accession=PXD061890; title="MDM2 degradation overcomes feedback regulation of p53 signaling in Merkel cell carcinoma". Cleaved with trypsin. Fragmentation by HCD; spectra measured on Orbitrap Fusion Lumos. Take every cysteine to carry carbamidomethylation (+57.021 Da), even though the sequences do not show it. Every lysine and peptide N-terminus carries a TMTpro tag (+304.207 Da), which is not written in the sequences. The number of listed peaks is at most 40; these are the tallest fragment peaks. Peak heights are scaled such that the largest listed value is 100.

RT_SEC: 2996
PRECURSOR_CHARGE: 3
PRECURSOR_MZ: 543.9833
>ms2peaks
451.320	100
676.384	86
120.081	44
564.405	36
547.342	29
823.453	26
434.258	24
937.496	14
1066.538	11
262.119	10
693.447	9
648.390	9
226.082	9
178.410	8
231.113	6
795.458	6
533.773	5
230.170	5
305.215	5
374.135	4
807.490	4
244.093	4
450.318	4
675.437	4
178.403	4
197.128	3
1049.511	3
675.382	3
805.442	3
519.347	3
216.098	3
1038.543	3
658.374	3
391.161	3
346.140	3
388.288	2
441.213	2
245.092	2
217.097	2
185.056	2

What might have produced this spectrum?
ELEFNEIK 0.99

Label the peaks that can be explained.
y1 451.320, y2 564.405, y3 693.447, y4 807.490, b1 434.258, b2 547.342, b3 676.384, b4 823.453, b5 937.496, b6 1066.538, y3-H2O 675.437, b3-H2O 658.374, b4-H2O 805.442, b6-NH3 1049.511, a2 519.347, a3 648.390, a4 795.458, a6 1038.543, internal NE-CO 216.098, internal NE-H2O 226.082, internal NE 244.093, internal FN 262.119, internal EFN 391.161, immonium F 120.081, intact tag 305.215

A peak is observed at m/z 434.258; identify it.
m/z 434.258 is assigned as b1, that is, the first residue (E), charge 1+.

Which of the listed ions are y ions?
y1, y2, y3 and y4.

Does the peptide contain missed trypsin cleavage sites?
No missed cleavages.